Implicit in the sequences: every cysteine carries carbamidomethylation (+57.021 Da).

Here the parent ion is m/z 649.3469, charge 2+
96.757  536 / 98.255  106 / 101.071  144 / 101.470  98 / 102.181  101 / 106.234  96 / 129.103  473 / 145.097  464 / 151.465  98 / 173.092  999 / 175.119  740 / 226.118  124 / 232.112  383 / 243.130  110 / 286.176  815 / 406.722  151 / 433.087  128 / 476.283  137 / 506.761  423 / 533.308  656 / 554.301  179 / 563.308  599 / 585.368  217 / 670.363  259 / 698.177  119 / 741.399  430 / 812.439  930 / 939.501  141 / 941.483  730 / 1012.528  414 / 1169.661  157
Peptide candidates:
1. TALAEAAHGTVTR: 99%
Theoretical neutral mass: 1296.6786 Da
Mass error: +0.5 ppm
Explained intensity: 72%
Bond coverage: 9 of 12
Measured neutral mass: 1296.679 Da
Fragment ions: a2 (145.10); b2 (173.09); y1 (175.12); b3 (286.18); y8(2+) (406.72); y4 (476.28); y10(2+) (506.76); y5 (533.31); y11-H2O(2+) (554.30); y11(2+) (563.31); y6 (670.36); y7 (741.40); y8 (812.44); y9 (941.48); y10 (1012.53)

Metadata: The origin of the sample is Trichoplax sp. H2. Sample conditions: material: whole animals. The proteins were cleaved with trypsin. Instrument used: Q Exactive. Fragmentation used: HCD.